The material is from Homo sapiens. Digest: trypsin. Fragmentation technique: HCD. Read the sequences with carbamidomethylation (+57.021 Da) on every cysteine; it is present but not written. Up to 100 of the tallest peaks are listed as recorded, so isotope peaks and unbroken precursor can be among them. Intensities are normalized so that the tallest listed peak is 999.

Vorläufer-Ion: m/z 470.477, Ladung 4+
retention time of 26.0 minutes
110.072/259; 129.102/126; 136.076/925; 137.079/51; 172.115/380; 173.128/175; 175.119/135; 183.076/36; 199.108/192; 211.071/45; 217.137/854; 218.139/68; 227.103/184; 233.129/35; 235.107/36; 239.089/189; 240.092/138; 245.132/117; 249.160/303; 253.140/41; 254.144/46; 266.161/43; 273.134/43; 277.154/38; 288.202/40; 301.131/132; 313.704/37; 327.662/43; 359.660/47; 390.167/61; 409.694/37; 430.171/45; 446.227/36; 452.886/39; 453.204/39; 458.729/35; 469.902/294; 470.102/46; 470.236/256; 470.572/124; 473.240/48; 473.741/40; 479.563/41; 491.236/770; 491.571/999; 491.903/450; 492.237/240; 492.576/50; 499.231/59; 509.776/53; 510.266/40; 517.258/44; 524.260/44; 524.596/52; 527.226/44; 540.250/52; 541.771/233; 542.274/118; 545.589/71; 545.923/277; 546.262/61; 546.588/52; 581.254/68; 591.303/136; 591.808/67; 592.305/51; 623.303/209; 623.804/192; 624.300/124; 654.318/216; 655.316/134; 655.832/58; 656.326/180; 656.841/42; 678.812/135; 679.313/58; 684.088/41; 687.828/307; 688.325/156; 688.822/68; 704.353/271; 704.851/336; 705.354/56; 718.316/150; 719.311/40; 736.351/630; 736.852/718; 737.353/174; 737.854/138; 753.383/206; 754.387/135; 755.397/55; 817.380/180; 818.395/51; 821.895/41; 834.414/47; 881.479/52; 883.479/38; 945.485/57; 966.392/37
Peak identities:
  491.571 y11³⁺ isotope
  136.076 immonium Y
  217.137 a2
  491.236 y11³⁺
  736.852 y11²⁺ isotope
  736.351 y11²⁺
  491.903 y11³⁺ 2nd isotope
  704.851 b11-H2O²⁺
  687.828 y10²⁺
  249.160 internal LY-CO
  704.353 y11-CH4SO²⁺
  110.072 immonium H
  492.237 y11³⁺ 3rd isotope
  541.771 y8²⁺
  654.318 y5-CH4SO
  623.303 y9²⁺
  753.383 y6-CH4SO
  623.804 y9²⁺ isotope
  227.103 y3²⁺
  817.380 y6
  737.353 y11²⁺ 2nd isotope
  688.325 y10²⁺ isotope
  718.316 y5
  737.854 y11²⁺ 3rd isotope
  591.303 y9-CH4SO²⁺
  175.119 y1
  754.387 internal PEYHKV
  655.316 internal PEYHK
  301.131 internal YH
  624.300 y9²⁺ 2nd isotope
  542.274 y8²⁺ isotope
  245.132 b2
  545.589 y12³⁺
  581.254 y4
  688.822 y10²⁺ 2nd isotope
  218.139 a2 isotope
  591.808 y9-CH4SO²⁺ isotope
  390.167 internal YPE
  705.354 b11-H2O²⁺ isotope
  755.397 internal PEYHKV isotope
  881.479 y7-CH4SO
  137.079 immonium Y isotope
  592.305 y9-CH4SO²⁺ 2nd isotope
  473.240 y7²⁺
  359.660 y5²⁺
  430.171 internal EYH
  527.226 internal PEYH
  517.258 y4-CH4SO
  266.161 internal HK
  273.134 y6³⁺
  327.662 y5-CH4SO²⁺
  473.741 y7²⁺ isotope
  277.154 internal LY
Top hit: MLYPEYHKVHQM[Oxidation]MR
Confidence in the match: low, 55%
Other contenders: MLYPEYHKVHQMM[Oxidation]R, low, 40%
Positional isomers that this scan does not fully resolve.
Measured neutral mass: 1877.879 Da